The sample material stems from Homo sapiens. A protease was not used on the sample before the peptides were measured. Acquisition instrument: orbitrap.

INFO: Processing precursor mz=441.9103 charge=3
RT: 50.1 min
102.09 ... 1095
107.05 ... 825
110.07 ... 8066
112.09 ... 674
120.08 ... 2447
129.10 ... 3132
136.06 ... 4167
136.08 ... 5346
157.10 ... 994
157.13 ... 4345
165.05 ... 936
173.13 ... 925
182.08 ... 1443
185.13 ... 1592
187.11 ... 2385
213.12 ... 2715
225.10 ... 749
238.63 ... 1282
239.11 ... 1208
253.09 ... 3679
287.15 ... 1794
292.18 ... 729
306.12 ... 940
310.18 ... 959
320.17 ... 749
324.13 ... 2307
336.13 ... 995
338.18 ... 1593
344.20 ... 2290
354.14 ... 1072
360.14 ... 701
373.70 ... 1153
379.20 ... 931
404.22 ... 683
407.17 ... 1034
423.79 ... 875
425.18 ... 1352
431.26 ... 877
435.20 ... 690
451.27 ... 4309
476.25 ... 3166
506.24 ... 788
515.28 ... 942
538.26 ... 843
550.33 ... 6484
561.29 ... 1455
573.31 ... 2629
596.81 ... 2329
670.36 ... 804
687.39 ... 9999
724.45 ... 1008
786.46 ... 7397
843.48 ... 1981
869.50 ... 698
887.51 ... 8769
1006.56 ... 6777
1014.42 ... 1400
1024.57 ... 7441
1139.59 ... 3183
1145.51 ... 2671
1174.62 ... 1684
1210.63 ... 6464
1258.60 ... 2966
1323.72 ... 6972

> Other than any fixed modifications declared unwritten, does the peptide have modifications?
No, nothing to report.

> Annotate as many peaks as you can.
182.08,y1
338.18,y2
451.27,y3
550.33,y4
687.39,y5
344.20,y5++
786.46,y6
887.51,y7
1024.57,y8
1139.59,y9
1210.63,y10
185.13,b2
538.26,b5
320.17,y2-H2O
869.50,y7-H2O
1006.56,y8-H2O
561.29,y9-H2O++
596.81,y10-H2O++
157.13,a2
1323.72,p
225.10,internal DH-CO
239.11,internal HT
253.09,internal DH
324.13,internal ADH
336.13,internal DHT-H2O
354.14,internal DHT
425.18,internal ADHT
110.07,H immonium
112.09,R-NH3 immonium
136.08,Y immonium

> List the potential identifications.
LADHTVHVLRY
Confidence in the match: near certain, 99%
Also possible: none

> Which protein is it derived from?
Rho GTPase-activating protein 11A (ARHGAP11A, Q6P4F7), residues 163 to 173 (not unique: other genes encoding it, 1).

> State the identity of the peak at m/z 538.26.
The peak at m/z 538.26 is b5: the first 5 residues (LADHT), charge 1+.